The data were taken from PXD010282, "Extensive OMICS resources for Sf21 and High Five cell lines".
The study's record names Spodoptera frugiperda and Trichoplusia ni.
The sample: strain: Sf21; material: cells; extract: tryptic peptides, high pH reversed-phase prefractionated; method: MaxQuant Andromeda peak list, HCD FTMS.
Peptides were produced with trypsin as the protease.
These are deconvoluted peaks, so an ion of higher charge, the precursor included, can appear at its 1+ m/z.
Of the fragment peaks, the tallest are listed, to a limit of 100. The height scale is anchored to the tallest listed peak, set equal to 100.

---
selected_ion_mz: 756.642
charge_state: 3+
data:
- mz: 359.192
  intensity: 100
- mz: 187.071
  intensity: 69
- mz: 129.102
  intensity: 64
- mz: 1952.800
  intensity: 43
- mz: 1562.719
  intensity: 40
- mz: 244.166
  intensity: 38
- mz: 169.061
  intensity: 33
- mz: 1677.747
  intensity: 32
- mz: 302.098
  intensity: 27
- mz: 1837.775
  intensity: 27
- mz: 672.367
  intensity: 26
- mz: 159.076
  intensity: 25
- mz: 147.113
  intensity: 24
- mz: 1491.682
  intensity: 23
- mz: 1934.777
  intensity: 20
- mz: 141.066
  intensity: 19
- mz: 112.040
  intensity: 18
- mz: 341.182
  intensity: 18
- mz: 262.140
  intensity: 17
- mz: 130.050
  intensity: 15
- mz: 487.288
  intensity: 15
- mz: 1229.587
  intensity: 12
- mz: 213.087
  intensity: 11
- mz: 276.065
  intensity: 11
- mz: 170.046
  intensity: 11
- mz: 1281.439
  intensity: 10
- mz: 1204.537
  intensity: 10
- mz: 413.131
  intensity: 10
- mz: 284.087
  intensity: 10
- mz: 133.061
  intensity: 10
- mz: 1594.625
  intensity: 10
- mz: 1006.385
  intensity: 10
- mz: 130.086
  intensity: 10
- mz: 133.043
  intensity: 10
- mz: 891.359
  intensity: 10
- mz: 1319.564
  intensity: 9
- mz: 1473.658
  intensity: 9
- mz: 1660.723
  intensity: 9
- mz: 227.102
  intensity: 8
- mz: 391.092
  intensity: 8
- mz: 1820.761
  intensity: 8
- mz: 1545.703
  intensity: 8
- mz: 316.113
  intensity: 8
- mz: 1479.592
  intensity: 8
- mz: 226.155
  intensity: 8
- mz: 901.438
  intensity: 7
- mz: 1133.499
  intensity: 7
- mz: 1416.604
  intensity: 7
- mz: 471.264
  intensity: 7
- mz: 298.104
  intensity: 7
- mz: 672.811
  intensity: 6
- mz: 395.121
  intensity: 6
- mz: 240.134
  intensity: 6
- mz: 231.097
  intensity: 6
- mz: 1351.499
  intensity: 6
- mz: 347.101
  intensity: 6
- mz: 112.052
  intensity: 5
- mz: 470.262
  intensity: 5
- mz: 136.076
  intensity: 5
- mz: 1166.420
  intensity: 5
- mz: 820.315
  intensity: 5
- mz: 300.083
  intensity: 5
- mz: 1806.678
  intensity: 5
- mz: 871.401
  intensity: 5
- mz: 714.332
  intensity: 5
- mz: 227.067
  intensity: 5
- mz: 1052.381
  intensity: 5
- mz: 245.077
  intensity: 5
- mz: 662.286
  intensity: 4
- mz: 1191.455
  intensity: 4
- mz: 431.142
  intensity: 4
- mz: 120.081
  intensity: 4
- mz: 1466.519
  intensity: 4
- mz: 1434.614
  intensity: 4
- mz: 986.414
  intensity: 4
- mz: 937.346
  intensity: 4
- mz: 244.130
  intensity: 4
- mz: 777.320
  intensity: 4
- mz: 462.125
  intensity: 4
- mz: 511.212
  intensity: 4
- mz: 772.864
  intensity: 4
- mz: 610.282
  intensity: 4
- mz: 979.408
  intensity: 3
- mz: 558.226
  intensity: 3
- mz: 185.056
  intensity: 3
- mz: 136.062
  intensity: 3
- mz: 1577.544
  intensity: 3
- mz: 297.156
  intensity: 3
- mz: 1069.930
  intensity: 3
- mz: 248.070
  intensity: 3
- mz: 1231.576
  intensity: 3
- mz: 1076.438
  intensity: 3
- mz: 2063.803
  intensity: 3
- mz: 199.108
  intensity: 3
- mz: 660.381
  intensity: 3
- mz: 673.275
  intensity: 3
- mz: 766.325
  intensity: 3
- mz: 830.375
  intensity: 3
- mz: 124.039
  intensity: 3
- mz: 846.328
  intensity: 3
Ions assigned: 147.11 y1 +K, 262.14 y2 +D, 359.19 y3 +P, 487.29 y4 +K, 672.37 y6 +GQ, 901.44 y8 +ND, 1229.59 y11 +RGD, 672.81 y12 2+ +D, 1491.68 y13 +F, 1562.72 y14 +A, 1677.75 y15 +D, 1837.78 y16 +C(cam), 1952.80 y17 +D, 1069.93 y19 2+ +GE, 130.05 b1 +(ac)-S, 187.07 b2 +G, 316.11 b3 +E, 431.14 b4 +D, 129.10 y1-H2O, 130.09 y1-NH3, 244.13 y2-H2O, 341.18 y3-H2O, 470.26 y4-NH3, 1545.70 y14-NH3, 772.86 y14-H2O 2+, 1660.72 y15-NH3, 830.38 y15-H2O 2+, 1820.76 y16-NH3, 1934.78 y17-H2O, 169.06 b2-H2O, 298.10 b3-H2O, 413.13 b4-H2O, 159.08 a2, 213.09 internal-PD, 226.16 internal-KP, 227.07 internal-ED-H2O, 245.08 internal-ED, 248.07 internal-DC(cam)-CO, 276.07 internal-DC(cam), 284.09 internal-GED-H2O, 302.10 internal-GED, 347.10 internal-C(cam)DA, 391.09 internal-DC(cam)D, 120.08 F immonium, 133.04 C(cam) immonium
Suggested sequence: (ac)-SGEDC(cam)DAFDRGDNDGQKPDK [0.99]
Calculated monoisotopic mass: 2266.9033 Da
Cleavages seen: 15 of 19
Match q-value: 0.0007
Source protein: RING-box protein 2 (LOC118271582, A0A9R0D7H8)
Measured neutral mass: 2266.904 Da
Residues the ladder does not order: R10-D12, N13-D14, G15-Q16